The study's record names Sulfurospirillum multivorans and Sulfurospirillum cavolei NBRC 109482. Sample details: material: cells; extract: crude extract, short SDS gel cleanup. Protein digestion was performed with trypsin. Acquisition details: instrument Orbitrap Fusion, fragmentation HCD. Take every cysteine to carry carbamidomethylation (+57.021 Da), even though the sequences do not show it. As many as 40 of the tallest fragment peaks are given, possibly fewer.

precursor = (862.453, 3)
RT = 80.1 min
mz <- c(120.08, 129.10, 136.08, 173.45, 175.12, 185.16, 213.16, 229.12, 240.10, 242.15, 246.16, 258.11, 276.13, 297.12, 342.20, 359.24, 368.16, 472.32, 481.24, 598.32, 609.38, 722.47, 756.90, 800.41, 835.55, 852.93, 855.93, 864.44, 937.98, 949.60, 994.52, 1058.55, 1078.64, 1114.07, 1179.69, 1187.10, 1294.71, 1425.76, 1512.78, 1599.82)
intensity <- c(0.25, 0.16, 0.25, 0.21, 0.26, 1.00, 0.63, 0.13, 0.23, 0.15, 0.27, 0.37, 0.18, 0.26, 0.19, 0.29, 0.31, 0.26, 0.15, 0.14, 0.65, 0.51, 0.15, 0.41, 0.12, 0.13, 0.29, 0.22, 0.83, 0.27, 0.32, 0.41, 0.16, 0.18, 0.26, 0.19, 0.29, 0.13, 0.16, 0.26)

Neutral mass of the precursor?
Applying (m/z − 1.00728) × 3 yields 2584.337 Da.

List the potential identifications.
1) LVEQGAIFQSSMDTENIIHLIAR [firm]

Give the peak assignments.
185.16 a2
937.98 y16 2+
609.38 y5
213.16 b2
722.47 y6
800.41 y14 2+
1058.55 y19 2+
258.11 int EQ
994.52 y17 2+
1294.71 y11
359.24 y3
855.93 y15-NH3 2+
246.16 y2
949.60 y8
1599.82 y14
175.12 y1
472.32 y4
1179.69 y10
120.08 imm. F
240.10 int EQ-H2O
864.44 y15 2+
1187.10 y21 2+
342.20 b3
276.13 int FQ
1114.07 b20 2+
1512.78 y13
1078.64 y9
756.90 y13 2+
242.15 int GAI
598.32 b6
1425.76 y12
229.12 int VE
835.55 y7

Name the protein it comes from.
Amidophosphoribosyltransferase (purF, A0AA86E199, Sulfurospirillum multivorans), residues 115 to 137.